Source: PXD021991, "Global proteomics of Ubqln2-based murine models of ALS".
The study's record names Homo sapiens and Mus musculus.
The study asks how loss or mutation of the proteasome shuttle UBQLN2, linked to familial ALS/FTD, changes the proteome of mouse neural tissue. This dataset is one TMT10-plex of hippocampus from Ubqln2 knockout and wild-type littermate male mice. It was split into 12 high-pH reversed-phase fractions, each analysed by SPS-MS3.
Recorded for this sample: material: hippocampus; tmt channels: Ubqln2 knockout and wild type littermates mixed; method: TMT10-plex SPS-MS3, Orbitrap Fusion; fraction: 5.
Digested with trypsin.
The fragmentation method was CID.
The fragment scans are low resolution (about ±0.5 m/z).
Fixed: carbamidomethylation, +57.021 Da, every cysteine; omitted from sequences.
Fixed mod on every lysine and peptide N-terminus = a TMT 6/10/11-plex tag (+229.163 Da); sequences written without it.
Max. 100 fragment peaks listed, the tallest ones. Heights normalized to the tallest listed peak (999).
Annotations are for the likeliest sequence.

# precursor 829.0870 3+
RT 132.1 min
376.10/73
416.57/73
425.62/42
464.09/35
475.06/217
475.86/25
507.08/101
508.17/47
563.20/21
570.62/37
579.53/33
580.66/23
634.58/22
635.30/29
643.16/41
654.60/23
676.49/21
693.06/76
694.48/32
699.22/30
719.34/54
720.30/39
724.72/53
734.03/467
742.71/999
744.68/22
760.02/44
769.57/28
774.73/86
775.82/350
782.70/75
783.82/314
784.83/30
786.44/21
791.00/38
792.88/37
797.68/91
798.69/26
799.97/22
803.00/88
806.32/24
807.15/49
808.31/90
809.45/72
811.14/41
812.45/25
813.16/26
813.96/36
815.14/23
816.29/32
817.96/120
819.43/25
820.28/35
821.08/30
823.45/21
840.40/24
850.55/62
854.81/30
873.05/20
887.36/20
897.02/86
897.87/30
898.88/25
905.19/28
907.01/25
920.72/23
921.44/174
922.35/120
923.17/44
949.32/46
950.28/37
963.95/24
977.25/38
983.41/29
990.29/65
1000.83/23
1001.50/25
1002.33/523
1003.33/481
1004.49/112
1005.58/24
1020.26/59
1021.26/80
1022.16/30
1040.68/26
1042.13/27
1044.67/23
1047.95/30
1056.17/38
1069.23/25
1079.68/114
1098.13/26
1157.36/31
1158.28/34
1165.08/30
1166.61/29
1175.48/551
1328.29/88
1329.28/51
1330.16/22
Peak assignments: 376.10: y1; 507.08: y2; 921.44: y5; 1157.36: y7; 742.71: y10 2+; 887.36: b5; 1002.33: b6; 1328.29: b9; 897.02: b13 2+; 475.06: b2-NH3; 464.09: a2; 922.35: y5 M+1; 1329.28: b9 M+1
Call: VYYTMDPTQHVNNWMK, 98%
Formula: C107[13C]8H171N25[15N]2O30S2
Mass error: +2.3 ppm
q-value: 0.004
Order not fixed by the main ion series: V1-M5, P7-Q9, H10-V11